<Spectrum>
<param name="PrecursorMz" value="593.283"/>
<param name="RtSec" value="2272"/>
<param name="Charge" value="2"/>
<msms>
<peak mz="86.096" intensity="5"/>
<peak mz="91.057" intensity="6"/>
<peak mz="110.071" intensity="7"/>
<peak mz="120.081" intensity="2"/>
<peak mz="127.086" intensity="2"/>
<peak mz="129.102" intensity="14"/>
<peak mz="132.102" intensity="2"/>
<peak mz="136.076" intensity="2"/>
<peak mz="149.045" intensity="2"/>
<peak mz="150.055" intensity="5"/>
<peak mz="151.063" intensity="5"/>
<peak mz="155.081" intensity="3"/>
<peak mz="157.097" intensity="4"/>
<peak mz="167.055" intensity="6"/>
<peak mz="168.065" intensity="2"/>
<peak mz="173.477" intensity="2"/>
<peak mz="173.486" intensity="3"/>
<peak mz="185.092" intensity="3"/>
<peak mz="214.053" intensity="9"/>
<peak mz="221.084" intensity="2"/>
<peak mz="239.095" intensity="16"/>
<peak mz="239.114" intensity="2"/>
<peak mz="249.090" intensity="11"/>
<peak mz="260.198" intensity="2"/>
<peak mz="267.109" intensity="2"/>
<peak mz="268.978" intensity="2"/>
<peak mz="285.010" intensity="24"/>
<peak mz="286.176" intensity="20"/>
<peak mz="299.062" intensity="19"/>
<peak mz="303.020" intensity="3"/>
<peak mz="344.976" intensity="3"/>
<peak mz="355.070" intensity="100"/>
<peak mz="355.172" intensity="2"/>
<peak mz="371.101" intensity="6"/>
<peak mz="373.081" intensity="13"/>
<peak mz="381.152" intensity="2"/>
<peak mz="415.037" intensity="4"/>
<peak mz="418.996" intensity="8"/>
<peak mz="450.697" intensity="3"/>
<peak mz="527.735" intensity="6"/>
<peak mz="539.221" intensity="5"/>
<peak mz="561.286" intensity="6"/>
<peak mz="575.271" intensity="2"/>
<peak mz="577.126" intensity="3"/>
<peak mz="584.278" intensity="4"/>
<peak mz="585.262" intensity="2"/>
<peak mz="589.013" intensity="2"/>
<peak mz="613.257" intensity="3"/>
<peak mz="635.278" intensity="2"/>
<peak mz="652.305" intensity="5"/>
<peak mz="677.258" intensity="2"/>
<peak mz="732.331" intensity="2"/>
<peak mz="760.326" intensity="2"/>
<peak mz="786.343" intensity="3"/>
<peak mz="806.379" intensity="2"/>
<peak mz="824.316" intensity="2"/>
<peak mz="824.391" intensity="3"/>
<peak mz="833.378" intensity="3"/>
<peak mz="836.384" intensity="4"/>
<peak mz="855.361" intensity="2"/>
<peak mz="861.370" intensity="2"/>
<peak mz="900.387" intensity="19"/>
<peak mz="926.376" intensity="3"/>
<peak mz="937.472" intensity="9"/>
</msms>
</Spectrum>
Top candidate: TM(+15.99)IGTHENPGL 99%
Mods: oxidation on M2 | Molecular formula: C49H80N14O18S | Share of listed intensity explained: 25% | Bond coverage: 5 of 10 | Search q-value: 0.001 | Protein: Kinesin-like protein KIF24 (KIF24, Q5T7B8) | Position in protein: 322-332 | Species: Homo sapiens | Precursor neutral mass: 1184.551 Da
Identified fragments: y3 = 286.176, b8 = 900.387, b2 = 249.090, y9 = 937.472, Imm-H = 110.071, b10++ = 527.735, precursor-CH4SO++ = 561.286, Imm-L/I = 86.096, precursor-H2O++ = 584.278, b8-CH4SO = 836.384, b8++ = 450.697, b2-CH4SO = 185.092, y8 = 824.391, b7 = 786.343, internal-HEN = 381.152, y1 = 132.102, y8-H2O = 806.379

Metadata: The sample is from Homo sapiens. Sample conditions: run type: fraction series; strain: SK-N-MC expressing HLA-A*02:01; material: cells; health: Ewing sarcoma; treatment: interferon gamma; dose: 100 IU/mL; time: 24 h; extract: HLA class I peptides (bb7.2 immunoprecipitation); fraction: 6. No protease step here; the peptides were measured undigested. Mass spectrometer: Orbitrap Fusion. Fragmentation method: HCD.